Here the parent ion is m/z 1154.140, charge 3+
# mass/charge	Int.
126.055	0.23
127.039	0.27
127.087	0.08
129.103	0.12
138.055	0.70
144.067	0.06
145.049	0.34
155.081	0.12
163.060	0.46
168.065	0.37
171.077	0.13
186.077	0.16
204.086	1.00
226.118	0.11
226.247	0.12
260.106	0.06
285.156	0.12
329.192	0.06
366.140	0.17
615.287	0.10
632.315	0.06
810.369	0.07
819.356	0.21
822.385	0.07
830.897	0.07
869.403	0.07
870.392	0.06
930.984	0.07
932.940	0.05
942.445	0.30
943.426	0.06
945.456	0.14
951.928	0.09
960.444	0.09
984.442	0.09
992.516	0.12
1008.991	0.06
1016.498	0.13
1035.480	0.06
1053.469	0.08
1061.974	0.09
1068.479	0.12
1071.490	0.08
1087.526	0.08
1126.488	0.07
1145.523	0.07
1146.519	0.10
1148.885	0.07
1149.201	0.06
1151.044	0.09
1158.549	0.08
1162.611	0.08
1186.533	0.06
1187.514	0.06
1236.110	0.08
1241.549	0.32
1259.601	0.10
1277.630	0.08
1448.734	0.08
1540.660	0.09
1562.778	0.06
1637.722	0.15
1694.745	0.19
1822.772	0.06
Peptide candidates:
1. MQWN[Glycan:HexNAc2Hex7]TTAAANAQNWANK, probable
Molecular formula: C140H218N28O71S
Explained intensity: 40%
Cleavages seen: 7 of 16
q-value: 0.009
Observed mass: 3459.398 Da
Order not shown by the fragments: M1-Q2, W3-T5, N10-Q12, N13-K17
Peaks accounted for:
632.315,y_5
945.456,y_8
1016.498,y_9
1087.526,y_10
1158.549,y_11
1259.601,y_12
830.897,y_15(2+)
260.106,b_2
129.103,y_1-H2O
615.287,y_5-NH3
822.385,y_15-NH3(2+)
138.055,oxonium HexNAc fragment
144.067,oxonium HexNAc fragment
168.065,oxonium HexNAc-2H2O
186.077,oxonium HexNAc-H2O
204.086,oxonium HexNAc
366.140,oxonium HexHexNAc
960.444,Y0(2+)
1061.974,Y1(2+)

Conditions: The protein sample was treated with trypsin for digestion. MS instrument: Orbitrap Exploris 480.